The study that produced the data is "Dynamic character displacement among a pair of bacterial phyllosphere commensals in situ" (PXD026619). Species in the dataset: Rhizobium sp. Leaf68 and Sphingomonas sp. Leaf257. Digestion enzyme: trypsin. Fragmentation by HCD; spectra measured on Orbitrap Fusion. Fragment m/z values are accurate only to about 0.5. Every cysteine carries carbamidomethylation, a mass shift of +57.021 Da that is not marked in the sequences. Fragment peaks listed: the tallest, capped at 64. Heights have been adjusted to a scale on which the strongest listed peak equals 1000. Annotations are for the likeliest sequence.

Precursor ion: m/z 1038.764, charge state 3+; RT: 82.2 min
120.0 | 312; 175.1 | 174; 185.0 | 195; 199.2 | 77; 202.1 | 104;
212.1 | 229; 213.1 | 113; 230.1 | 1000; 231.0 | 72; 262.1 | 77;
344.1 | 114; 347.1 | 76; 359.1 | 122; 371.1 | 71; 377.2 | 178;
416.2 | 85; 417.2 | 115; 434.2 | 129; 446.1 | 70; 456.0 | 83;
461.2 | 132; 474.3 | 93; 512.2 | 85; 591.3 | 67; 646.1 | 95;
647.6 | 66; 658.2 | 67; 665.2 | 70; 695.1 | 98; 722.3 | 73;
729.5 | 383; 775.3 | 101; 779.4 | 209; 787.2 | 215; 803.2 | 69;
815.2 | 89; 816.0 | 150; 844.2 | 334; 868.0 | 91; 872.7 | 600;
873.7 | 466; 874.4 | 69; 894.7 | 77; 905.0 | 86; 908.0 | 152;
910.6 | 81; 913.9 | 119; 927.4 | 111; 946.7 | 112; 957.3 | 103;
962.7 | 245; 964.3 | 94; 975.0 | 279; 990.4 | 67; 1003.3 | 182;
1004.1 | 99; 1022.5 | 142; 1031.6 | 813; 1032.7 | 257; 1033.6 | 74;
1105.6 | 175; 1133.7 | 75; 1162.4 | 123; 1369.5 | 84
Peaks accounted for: 175.1 (y1 +R), 347.1 (y3 +GD), 461.2 (y5 +GG), 665.2 (y7 +GF), 722.3 (y8 +G), 779.4 (y9 +G), 729.5 (y16 2+), 787.2 (y17 2+ +D), 844.2 (y19 2+ +GG), 872.7 (y20 2+ +G), 1003.3 (y23 2+ +GGF), 1031.6 (y24 2+ +G), 1133.7 (y26 2+ +GF), 1162.4 (y27 2+ +G), 894.7 (y31 3+), 1369.5 (y32 2+ +G), 962.7 (y33 3+ +F), 230.1 (b2 +DN), 377.2 (b3 +F), 434.2 (b4 +G), 591.3 (y6-NH3), 212.1 (b2-H2O), 359.1 (b3-H2O), 416.2 (b4-H2O), 417.2 (b4-NH3), 646.1 (b7-NH3), 202.1 (a2), 775.3 (b8-NH3 or y27 3+), 1022.5 (y24-H2O 2+ or y12-H2O), 120.0 (F immonium)
Suggested sequence: DNFGGGDEGGFGGGFGGGDRFGGGGFGGGFGGGDR
ID confidence: confident, 99%
Modified residues: none
Chemical formula: C133H176N42O47
Intensity explained: 62%
Bond coverage: 17 of 34
Order not fixed by the main ion series: D1-N2, G5-E8, G10-F11, G13-F15, R20-F26, G29-F30, G33-D34